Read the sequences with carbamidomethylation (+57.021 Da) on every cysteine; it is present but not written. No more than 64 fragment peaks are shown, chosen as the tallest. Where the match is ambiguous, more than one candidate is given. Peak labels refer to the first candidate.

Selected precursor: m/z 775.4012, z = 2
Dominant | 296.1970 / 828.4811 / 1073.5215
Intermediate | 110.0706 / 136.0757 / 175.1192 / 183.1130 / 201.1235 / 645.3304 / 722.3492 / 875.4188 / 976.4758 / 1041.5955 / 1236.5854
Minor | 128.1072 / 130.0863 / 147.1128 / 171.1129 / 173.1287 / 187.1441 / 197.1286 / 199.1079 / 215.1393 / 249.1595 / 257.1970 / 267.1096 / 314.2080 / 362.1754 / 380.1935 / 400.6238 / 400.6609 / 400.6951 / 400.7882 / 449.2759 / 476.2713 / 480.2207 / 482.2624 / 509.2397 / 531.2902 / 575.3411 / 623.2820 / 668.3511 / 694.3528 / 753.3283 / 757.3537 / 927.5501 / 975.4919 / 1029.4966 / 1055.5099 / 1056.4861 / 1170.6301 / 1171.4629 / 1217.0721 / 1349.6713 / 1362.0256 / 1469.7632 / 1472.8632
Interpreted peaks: 175.12 -> y1 +R, 531.29 -> y5, 645.33 -> y6 +N, 875.42 -> y8 +TE, 976.48 -> y9 +T, 1073.52 -> y10 +P, 1236.59 -> y11 +Y, 1349.67 -> y12 +I, 201.12 -> b2 +VT, 314.21 -> b3 +I, 757.35 -> y7-NH3, 480.22 -> y9-NH3++, 1055.51 -> y10-H2O, 183.11 -> b2-H2O, 296.20 -> b3-H2O, 173.13 -> a2, 171.11 -> int(PT-CO), 187.14 -> int(TI-CO), 197.13 -> int(TI-H2O), 199.11 -> int(PT), 215.14 -> int(TI), 136.08 -> imm. Y
Hits: {"VTIYPTTENGAIDR": "90%"}
Modified residues: none; Matched intensity: 68%; Bond coverage: 8 of 13; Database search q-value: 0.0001; Protein match: cGMP-dependent protein kinase (A0A3Q0KI04); Residues: 304-317; Neutral mass: 1548.788 Da

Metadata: organism=Schistosoma mansoni. Adult worms perfused from mice at 45 days, fixed in RNAlater, microdissected; sonicated, RapiGest denaturation, reduction/alkylation, trypsin digestion; nano-LC-MS/MS DDA on Q Exactive HF, Orbitrap Fusion (CID/HCD) or Q Exactive (geLC). Sample details: material: esophageal fragment; time: adult, 45 days after mouse infection. Peptides were produced with trypsin as the protease.